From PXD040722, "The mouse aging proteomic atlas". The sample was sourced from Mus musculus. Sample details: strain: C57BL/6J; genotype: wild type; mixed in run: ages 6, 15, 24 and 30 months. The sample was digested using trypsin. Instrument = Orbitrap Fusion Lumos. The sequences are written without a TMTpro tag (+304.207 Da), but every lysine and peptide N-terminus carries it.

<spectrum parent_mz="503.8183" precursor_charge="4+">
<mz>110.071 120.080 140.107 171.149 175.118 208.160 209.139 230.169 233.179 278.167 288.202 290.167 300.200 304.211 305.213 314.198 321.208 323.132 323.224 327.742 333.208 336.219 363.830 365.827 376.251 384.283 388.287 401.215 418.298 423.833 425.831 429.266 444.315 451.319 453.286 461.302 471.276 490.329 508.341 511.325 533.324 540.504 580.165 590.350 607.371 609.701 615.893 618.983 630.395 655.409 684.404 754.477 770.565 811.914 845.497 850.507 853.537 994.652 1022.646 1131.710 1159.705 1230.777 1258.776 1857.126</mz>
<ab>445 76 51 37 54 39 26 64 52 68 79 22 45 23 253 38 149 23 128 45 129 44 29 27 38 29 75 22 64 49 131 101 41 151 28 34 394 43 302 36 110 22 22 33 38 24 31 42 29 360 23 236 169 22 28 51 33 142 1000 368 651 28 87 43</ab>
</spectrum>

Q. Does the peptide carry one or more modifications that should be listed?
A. No, nothing to report.

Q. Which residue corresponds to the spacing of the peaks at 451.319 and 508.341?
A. gap=57.022; residue=glycine (G); residue mass=57.021

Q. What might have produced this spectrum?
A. LDGKHVVFGK
P(correct): 99%

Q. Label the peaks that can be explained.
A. 110.071 imm(H); 120.080 imm(F); 305.213 whole tag; 418.298 b(1); 451.319 y(1); 453.286 b(7) 3+; 490.329 y(2)-H2O; 508.341 y(2); 533.324 b(2); 590.350 b(3); 655.409 y(3); 754.477 y(4); 853.537 y(5); 994.652 a(4); 1022.646 b(4); 1131.710 a(5); 1159.705 b(5); 1230.777 a(6); 1258.776 b(6)

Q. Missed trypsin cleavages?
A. Count: 1. Location: after K4.